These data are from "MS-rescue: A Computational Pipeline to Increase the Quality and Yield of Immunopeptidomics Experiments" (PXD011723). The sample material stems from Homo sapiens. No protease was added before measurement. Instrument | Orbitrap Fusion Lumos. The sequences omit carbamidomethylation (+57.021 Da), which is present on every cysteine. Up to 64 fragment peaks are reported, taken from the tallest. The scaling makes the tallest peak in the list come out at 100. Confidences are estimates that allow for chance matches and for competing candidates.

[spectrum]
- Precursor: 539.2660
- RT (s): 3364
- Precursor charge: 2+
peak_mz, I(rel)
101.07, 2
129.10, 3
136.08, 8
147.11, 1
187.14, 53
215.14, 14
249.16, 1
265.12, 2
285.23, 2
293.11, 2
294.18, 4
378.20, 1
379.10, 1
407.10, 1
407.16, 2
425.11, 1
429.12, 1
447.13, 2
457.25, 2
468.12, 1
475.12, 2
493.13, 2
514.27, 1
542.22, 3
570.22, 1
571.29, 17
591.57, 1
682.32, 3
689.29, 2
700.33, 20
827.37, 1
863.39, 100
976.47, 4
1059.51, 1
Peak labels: 147.11 (y1), 294.18 (y2), 457.25 (y3), 514.27 (y4), 571.29 (y5), 700.33 (y6), 863.39 (y7), 976.47 (y8), 215.14 (b2), 378.20 (b3), 129.10 (y1-H2O), 682.32 (y6-H2O), 187.14 (a2), 265.12 (int(YE-CO)), 293.11 (int(YE)), 407.16 (int(YEGG)), 136.08 (imm Y)
Top candidate: TLYEGGYFK 0.99
Elemental formula: C52H72N10O15 | Theoretical neutral mass: 1076.5179 Da | Error: -0.4 ppm | Backbone bonds with an ion: 8 of 8 | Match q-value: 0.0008 | From protein: Ubiquitin-conjugating enzyme E2 R2 (UBE2R2, Q712K3) | Protein's organism: Homo sapiens | Measured neutral mass: 1076.517 Da | Order taken from the database: none